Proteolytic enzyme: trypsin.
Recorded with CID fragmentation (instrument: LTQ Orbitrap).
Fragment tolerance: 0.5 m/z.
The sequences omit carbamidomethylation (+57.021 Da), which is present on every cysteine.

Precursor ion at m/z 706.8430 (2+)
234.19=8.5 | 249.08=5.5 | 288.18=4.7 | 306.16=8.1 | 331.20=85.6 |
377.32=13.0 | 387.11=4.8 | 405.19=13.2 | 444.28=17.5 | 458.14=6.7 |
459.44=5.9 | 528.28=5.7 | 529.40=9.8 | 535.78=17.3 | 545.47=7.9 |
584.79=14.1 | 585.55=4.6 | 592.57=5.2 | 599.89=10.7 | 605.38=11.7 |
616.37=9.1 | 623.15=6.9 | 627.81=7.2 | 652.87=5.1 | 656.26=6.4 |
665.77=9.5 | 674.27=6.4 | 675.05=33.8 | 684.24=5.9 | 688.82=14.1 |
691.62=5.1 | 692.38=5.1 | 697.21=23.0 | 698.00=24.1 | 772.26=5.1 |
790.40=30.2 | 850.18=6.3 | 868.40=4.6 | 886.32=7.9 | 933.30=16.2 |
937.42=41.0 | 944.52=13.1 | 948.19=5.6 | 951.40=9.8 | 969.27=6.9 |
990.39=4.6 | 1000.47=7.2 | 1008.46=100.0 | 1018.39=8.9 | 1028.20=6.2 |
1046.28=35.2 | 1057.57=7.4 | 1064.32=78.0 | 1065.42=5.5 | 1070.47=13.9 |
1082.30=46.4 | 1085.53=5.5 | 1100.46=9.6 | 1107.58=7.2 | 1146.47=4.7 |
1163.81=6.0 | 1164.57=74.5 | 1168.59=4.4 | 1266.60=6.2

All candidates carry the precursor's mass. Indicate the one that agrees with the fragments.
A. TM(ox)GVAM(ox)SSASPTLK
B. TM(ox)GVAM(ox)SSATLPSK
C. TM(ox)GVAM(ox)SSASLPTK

B, which is TM(ox)GVAM(ox)SSATLPSK. b and y ions matched in the spectrum: 15 for A, 19 for B and 15 for C.

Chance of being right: 99%
Annotated peaks:
- 234.19: y2+
- 249.08: b2+
- 288.18: b3-H2O+
- 306.16: b3+
- 331.20: y3+
- 387.11: b4-H2O+
- 405.19: b4+
- 444.28: y4+
- 458.14: b5-H2O+
- 528.28: y5-NH3+
- 616.37: y6+
- 623.15: b6+
- 656.26: y13++
- 698.00: parent-H2O++
- 790.40: y8+
- 868.40: b9+
- 937.42: y9+
- 951.40: b10-H2O+
- 969.27: b10+
- 990.39: y10-H2O+
- 1008.46: y10+
- 1107.58: y11+
- 1146.47: y12-H2O+
- 1164.57: y12+
- 1266.60: b13+